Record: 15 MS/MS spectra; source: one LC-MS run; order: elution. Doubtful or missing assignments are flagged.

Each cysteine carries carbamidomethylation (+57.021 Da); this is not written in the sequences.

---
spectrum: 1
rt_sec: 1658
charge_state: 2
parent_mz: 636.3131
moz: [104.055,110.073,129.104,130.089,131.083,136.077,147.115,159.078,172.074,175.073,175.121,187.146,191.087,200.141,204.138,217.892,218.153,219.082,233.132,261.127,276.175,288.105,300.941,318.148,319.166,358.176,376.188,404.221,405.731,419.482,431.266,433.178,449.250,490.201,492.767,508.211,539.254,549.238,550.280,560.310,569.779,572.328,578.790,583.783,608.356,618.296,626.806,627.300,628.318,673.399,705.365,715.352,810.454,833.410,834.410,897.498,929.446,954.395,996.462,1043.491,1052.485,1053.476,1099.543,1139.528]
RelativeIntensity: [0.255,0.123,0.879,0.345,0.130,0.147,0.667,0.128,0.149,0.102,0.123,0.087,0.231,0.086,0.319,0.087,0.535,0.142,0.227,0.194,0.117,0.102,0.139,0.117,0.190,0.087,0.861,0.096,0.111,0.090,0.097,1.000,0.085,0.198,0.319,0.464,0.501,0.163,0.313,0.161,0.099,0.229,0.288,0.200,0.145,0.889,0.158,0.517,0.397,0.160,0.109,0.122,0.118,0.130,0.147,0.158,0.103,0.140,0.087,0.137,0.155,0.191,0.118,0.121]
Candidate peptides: none found

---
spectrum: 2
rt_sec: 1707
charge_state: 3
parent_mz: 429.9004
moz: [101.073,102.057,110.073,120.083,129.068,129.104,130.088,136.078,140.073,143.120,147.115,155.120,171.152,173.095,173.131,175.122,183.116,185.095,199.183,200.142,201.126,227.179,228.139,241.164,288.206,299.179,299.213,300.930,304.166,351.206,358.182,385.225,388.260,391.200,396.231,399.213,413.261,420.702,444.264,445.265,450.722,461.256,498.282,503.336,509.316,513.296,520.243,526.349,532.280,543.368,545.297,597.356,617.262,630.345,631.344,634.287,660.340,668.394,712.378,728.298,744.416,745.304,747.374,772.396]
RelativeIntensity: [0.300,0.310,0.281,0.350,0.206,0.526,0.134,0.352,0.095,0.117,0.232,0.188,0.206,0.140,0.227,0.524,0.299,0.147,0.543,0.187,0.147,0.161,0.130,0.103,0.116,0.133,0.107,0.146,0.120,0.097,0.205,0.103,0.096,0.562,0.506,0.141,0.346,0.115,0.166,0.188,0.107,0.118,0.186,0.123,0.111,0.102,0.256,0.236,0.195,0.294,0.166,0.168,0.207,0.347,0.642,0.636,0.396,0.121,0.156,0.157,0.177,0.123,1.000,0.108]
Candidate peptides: {"KGINLQNESER": "near certain, 98%"}
Calculated monoisotopic mass: 1286.6579 Da
Peak labels: 175.12 y_1 +R | 304.17 y_2 +E | 391.20 y_3 +S | 520.24 y_4 +E | 634.29 y_5 +N | 299.21 b_3 +KGI | 413.26 b_4 +N | 526.35 b_5 +L | 617.26 y_5-NH3 | 396.23 b_4-NH3 | 509.32 b_5-NH3 | 101.07 immonium Q | 102.06 immonium E

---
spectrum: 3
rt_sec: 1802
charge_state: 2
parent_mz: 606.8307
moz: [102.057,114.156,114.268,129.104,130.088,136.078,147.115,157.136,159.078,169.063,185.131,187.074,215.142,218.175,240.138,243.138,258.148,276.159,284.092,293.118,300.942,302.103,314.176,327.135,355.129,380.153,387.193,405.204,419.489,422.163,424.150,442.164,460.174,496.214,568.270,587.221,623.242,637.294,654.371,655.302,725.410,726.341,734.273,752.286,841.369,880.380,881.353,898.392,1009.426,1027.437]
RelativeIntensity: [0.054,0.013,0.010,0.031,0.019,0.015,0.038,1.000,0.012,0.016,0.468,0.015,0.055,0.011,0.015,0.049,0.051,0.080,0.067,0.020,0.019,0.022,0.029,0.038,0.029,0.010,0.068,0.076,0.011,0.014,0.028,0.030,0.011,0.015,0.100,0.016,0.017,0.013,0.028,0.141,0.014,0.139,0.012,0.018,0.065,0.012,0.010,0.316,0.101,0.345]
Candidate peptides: unassigned

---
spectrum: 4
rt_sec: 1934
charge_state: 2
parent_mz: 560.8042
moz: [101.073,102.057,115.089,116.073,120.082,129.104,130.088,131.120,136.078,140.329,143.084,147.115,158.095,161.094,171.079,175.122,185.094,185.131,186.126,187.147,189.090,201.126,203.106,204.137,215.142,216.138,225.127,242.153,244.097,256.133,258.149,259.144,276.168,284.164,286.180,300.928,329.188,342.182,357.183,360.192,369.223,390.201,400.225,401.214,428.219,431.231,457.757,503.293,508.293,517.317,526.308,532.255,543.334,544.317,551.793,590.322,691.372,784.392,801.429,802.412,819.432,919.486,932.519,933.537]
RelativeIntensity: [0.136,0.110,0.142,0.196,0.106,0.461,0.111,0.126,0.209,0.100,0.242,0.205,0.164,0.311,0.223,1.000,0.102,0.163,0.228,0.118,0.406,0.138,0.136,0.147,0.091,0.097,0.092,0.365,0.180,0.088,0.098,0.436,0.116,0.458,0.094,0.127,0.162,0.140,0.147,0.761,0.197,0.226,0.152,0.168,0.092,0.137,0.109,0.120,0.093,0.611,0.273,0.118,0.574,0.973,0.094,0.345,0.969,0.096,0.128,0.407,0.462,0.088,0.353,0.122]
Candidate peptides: {"STLQTSLNEK": "near certain, 98%"}
Calculated monoisotopic mass: 1119.5772 Da
Peak labels: 147.12 y_1 +K | 390.20 y_3 +NE | 503.29 y_4 +L | 590.32 y_5 +S | 691.37 y_6 +T | 819.43 y_7 +Q | 932.52 y_8 +L | 189.09 b_2 +ST | 129.10 y_1-H2O | 130.09 y_1-NH3 | 258.15 y_2-H2O | 802.41 y_7-NH3 | 401.21 y_7-H2O²⁺ | 457.76 y_8-H2O²⁺ | 171.08 b_2-H2O | 284.16 b_3-H2O | 161.09 a_2 | 551.79 precursor-H2O²⁺ | 357.18 internal-LNE | 101.07 immonium Q | 102.06 immonium E

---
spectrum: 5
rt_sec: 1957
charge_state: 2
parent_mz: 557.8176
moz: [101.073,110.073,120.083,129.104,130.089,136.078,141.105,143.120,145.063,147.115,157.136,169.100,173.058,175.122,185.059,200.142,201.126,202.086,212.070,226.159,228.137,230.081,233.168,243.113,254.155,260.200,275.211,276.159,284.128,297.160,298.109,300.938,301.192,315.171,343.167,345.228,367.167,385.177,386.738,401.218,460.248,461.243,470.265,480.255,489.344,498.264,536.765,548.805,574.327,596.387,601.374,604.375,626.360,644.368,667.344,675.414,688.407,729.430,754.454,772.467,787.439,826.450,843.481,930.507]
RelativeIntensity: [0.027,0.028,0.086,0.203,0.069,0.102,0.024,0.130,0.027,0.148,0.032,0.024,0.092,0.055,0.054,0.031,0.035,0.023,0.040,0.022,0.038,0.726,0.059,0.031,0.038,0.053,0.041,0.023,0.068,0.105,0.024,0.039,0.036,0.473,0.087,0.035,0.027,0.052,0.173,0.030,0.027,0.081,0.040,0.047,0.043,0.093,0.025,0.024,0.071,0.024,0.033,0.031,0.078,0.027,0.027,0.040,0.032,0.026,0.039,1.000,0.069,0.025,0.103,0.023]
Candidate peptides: {"GTINQNQVLK": "likely, 65%", "other": "long shot, 35%"}
Peak labels: 147.12 y_1 +K | 260.20 y_2 +L | 601.37 y_5 +NQV | 301.19 y_5²⁺ | 729.43 y_6 +Q | 843.48 y_7 +N | 129.10 y_1-H2O | 130.09 y_1-NH3 | 826.45 y_7-NH3 | 470.27 y_8-NH3²⁺ | 254.16 b_3-H2O | 101.07 immonium Q

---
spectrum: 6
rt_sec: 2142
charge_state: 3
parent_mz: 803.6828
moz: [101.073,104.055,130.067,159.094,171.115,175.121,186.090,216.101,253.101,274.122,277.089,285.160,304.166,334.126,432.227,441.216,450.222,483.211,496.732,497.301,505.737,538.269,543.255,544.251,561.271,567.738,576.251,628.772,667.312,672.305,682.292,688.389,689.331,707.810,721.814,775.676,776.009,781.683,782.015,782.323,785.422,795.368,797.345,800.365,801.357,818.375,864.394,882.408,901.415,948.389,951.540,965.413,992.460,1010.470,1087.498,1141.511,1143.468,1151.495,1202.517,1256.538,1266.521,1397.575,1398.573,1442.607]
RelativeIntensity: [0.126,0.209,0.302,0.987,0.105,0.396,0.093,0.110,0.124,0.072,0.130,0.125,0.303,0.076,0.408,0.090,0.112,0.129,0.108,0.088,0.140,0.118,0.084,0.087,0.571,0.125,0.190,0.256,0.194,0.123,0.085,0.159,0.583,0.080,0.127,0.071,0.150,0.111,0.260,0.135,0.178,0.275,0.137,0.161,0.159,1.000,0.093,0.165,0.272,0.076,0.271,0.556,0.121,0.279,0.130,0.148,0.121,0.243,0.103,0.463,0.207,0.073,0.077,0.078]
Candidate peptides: none found

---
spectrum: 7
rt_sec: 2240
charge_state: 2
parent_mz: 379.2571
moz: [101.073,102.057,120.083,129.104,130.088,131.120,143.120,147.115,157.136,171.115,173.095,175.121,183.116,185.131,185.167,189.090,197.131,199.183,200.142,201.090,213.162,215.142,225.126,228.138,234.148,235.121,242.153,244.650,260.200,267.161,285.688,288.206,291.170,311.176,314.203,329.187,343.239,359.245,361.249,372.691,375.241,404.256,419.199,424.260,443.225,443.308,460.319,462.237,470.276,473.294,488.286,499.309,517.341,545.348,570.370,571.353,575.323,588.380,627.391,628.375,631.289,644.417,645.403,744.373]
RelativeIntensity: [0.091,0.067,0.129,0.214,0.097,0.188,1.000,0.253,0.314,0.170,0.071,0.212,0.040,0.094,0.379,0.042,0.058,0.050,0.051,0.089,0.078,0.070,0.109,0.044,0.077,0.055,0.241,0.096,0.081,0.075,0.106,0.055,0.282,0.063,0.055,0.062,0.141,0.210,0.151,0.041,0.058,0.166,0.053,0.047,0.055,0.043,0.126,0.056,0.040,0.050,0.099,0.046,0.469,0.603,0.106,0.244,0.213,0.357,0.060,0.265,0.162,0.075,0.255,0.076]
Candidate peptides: {"LVGIVTR": "likely, 65%", "other": "long shot, 35%"}
Peak labels: 175.12 y_1 +R | 375.24 y_3 +VT | 545.35 y_5 +GI | 644.42 y_6 +V | 213.16 b_2 +LV | 627.39 y_6-NH3 | 185.17 a_2

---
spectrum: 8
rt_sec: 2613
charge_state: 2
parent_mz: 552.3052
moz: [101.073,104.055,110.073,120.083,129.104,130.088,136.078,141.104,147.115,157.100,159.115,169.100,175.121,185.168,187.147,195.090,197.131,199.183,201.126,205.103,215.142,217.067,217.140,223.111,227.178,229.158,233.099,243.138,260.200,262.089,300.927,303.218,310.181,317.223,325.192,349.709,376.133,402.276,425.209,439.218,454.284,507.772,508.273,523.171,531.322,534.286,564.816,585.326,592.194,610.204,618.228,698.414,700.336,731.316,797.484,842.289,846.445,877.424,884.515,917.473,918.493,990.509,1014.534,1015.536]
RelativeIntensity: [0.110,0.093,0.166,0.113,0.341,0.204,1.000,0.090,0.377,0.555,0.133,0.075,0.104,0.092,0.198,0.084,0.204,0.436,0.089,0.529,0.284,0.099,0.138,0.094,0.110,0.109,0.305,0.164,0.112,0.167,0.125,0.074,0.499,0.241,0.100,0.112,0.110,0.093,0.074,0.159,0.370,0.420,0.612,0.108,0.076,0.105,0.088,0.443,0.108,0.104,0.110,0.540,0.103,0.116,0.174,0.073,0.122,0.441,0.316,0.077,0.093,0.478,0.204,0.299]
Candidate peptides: no peptide assigned

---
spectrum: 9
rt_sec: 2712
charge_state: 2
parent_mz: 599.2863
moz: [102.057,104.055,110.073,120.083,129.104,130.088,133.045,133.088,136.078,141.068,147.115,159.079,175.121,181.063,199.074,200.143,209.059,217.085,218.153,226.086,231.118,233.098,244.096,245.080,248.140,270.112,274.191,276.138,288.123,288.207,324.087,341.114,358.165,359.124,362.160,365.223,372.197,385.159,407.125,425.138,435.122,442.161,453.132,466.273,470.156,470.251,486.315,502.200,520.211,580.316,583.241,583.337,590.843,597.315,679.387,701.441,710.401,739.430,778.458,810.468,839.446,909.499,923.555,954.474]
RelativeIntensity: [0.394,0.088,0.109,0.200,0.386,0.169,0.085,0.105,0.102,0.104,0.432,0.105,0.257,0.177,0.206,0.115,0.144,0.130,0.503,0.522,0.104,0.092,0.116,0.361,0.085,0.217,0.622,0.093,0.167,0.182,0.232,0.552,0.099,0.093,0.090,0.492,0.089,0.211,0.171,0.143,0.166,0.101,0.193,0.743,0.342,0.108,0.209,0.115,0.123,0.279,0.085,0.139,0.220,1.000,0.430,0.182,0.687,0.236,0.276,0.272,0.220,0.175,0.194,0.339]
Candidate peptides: {"ENDELMTFAK": "near certain, 99%"}
Calculated monoisotopic mass: 1196.5383 Da
Peak labels: 147.12 y_1 +K | 218.15 y_2 +A | 365.22 y_3 +F | 466.27 y_4 +T | 597.32 y_5 +M | 710.40 y_6 +L | 839.45 y_7 +E | 954.47 y_8 +D | 244.10 b_2 +EN | 359.12 b_3 +D | 129.10 y_1-H2O | 130.09 y_1-NH3 | 200.14 y_2-H2O | 226.09 b_2-H2O | 341.11 b_3-H2O | 470.16 b_4-H2O | 583.24 b_5-H2O | 102.06 a_1 | 217.09 internal-DE-CO | 233.10 internal-MT | 245.08 internal-DE | 358.17 internal-DEL | 104.06 immonium M | 120.08 immonium F
Probably co-isolated: ASEMVVYEIR (2+, m/z 598.81): 159.08 b_2 | 175.12 y_1 | 288.12 b_3 | 288.21 y_2 | 580.32 y_4 | 679.39 y_5 | 778.46 y_6 | 909.50 y_7

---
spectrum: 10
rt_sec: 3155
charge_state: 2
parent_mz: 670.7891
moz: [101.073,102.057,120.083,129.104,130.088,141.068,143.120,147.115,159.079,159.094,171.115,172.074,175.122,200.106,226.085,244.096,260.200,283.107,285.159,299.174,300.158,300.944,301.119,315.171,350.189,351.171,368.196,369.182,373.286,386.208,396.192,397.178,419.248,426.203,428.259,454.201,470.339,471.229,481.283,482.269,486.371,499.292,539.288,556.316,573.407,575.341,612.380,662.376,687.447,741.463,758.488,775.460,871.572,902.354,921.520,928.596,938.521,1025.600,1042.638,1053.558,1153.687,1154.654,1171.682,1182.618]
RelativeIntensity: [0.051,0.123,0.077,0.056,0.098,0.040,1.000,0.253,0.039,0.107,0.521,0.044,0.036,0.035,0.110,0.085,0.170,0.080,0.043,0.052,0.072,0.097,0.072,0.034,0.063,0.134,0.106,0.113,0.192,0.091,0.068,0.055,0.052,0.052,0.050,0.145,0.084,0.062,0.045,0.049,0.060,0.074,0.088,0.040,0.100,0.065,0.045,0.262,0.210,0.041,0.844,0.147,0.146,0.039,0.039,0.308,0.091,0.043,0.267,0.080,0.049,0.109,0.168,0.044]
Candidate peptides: unknown

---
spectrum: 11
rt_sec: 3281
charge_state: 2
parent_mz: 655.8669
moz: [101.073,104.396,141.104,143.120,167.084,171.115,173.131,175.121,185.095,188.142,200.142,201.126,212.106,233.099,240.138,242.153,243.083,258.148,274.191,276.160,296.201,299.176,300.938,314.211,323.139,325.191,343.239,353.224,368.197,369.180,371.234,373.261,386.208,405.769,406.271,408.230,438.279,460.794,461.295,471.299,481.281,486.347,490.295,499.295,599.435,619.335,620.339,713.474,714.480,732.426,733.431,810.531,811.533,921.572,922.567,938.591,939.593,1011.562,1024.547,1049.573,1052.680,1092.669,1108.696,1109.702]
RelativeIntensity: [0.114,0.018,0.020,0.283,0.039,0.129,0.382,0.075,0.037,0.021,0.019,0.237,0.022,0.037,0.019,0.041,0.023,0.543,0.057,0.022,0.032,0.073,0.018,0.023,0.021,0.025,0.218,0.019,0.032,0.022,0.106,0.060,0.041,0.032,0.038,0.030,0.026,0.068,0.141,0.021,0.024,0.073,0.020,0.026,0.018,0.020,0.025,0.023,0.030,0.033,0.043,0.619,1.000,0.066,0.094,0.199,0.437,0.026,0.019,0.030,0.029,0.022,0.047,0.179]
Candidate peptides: not identified

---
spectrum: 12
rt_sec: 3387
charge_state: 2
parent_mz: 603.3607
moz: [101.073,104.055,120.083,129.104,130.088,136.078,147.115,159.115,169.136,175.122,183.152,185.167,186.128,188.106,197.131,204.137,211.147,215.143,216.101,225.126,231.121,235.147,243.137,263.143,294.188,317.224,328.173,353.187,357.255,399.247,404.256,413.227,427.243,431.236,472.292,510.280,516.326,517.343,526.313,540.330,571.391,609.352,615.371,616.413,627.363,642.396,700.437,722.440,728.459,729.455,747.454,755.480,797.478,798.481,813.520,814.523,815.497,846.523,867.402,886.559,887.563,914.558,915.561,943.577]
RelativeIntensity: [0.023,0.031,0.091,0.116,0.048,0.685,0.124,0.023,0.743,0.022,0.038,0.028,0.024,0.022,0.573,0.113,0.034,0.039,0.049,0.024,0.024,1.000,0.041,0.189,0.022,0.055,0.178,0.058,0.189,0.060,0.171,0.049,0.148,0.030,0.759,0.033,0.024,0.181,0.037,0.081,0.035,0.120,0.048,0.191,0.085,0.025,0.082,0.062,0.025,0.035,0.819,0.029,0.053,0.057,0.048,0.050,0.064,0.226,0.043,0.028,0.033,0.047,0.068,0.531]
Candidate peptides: {"YVPVMVLSIGK": "near certain, 99%"}
Calculated monoisotopic mass: 1204.6890 Da
Peak labels: 147.12 y_1 +K | 204.14 y_2 +G | 317.22 y_3 +I | 404.26 y_4 +S | 517.34 y_5 +L | 616.41 y_6 +V | 747.45 y_7 +M | 846.52 y_8 +V | 943.58 y_9 +P | 472.29 y_9²⁺ | 263.14 b_2 +YV | 129.10 y_1-H2O | 130.09 y_1-NH3 | 186.13 y_2-H2O | 235.15 a_2 | 169.14 internal-VP-CO | 197.13 internal-VP | 231.12 internal-VM | 328.17 internal-PVM | 427.24 internal-VPVM | 431.24 internal-MVLS | 540.33 internal-PVMVL | 627.36 internal-PVMVLS | 104.06 immonium M | 136.08 immonium Y

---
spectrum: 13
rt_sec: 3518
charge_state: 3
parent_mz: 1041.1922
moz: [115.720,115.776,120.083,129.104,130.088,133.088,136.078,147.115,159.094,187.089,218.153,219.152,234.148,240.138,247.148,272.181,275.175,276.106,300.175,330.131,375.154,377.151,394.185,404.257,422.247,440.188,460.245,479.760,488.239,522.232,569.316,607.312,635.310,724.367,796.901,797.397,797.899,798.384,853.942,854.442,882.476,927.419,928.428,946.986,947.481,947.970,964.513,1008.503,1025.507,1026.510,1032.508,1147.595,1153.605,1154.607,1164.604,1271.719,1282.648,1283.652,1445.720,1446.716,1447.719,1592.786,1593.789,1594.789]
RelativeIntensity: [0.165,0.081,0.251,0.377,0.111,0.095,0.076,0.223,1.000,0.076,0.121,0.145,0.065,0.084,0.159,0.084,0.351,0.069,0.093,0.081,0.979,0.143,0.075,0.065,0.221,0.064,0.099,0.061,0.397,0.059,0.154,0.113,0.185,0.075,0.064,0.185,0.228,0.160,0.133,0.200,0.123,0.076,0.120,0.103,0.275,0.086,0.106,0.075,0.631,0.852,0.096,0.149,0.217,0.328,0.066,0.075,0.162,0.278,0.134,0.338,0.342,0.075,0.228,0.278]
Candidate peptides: {"VFM(ox)QCEGTLLYPMFIKPANMGSSVGISK": "very likely, 90%"}
Calculated monoisotopic mass: 3120.5156 Da
Peak labels: 147.12 y_1 +K | 234.15 y_2 +S | 404.26 y_4 +GI | 1147.60 y_12 | 882.48 y_17²⁺ | 247.15 b_2 +VF | 394.19 b_3 +M(ox) | 129.10 y_1-H2O | 130.09 y_1-NH3 | 219.15 a_2 | 120.08 immonium F | 136.08 immonium Y
Probably co-isolated: GMWLFYEKPETEFFGAK (2+, m/z 1040.51): 218.15 y_2 | 275.18 y_3 | 375.15 b_3 | 422.25 y_4 | 488.24 b_4 | 569.32 y_5 | 635.31 b_5 | 927.42 b_7 | 1025.51 y_9 | 1153.61 y_10 | 1282.65 y_11 | 1445.72 y_12 | 1592.79 y_13

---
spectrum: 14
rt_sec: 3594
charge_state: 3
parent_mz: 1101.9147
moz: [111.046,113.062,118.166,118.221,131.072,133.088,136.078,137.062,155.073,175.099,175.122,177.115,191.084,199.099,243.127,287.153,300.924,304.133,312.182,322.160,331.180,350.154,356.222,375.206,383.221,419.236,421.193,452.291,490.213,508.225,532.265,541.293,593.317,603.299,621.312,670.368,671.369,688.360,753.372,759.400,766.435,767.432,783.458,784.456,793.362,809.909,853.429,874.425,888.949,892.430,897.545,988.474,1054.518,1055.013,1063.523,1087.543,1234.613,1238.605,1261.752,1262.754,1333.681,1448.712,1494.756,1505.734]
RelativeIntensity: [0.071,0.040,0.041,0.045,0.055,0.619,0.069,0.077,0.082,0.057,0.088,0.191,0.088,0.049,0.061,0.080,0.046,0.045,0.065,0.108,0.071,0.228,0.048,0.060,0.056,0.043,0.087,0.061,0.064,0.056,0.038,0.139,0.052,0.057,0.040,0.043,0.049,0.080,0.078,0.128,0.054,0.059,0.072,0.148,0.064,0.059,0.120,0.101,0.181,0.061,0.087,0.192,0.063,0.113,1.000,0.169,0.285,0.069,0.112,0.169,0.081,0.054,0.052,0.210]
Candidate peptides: unassigned

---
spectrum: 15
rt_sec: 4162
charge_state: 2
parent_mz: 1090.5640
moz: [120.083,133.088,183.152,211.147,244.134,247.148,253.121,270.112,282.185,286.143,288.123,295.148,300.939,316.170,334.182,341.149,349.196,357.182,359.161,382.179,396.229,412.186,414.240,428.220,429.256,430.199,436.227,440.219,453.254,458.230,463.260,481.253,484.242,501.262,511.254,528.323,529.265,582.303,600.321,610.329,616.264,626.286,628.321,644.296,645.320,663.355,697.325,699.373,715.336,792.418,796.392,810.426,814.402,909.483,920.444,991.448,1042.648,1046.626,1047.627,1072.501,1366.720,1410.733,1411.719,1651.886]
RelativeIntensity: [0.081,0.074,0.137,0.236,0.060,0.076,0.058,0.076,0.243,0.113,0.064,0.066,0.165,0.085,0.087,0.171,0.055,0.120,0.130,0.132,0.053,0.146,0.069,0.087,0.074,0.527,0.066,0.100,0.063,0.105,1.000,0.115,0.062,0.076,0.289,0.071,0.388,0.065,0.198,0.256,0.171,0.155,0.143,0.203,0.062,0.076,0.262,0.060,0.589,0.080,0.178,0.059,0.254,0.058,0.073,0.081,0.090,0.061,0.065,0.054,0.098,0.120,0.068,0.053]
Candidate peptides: no confident match

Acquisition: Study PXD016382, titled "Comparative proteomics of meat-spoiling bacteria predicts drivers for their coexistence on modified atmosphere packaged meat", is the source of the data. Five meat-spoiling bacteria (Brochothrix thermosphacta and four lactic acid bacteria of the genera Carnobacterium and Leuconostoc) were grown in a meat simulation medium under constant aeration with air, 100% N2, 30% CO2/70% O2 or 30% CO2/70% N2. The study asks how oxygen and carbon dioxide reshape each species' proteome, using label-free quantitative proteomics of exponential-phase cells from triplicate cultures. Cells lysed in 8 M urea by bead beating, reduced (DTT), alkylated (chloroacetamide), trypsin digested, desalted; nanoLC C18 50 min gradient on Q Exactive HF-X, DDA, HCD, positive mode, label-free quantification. Digestion of the proteins employed trypsin. Recorded with HCD fragmentation (instrument: Q Exactive HF-X).